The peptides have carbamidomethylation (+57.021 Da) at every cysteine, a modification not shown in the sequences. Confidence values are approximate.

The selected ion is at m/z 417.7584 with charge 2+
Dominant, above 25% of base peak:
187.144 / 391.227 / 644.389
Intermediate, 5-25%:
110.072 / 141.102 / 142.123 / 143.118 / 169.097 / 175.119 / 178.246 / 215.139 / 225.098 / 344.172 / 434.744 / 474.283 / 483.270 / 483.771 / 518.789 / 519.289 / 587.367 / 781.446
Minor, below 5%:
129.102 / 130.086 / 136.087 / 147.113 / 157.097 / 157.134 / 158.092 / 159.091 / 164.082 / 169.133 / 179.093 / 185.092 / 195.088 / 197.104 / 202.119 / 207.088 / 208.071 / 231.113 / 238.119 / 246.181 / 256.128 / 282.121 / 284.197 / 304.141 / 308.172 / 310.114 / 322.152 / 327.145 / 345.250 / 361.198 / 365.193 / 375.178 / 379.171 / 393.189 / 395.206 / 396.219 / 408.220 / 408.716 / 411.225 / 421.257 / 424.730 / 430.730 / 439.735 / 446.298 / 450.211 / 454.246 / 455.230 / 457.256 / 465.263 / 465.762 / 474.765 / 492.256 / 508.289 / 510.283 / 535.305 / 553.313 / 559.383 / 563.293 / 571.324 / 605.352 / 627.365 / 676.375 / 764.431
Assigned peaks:
129.102  y1-H2O
130.086  y1-NH3
147.113  y1
215.139  y4-NH3²⁺
246.181  y2
345.250  y3
446.298  y4
559.383  y5
571.324  b5-H2O
Top candidate: QFLTVVK [0.90]
Modifications: none; Theoretical neutral mass: 833.5011 Da; Precursor mass error: +1.4 ppm; Matched intensity: 5%; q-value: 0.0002
Likely also present: TIAPSHGIIWR, 3+, precursor 417.57. Ions: y1 175.119, y2 361.198, y3 474.283, y4 587.367, y5 644.389, y6 781.446

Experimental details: The sample was prepared from Moorella thermoacetica ATCC 39073. For digestion, trypsin was used. Instrument: Orbitrap Fusion Lumos (fragmentation by HCD).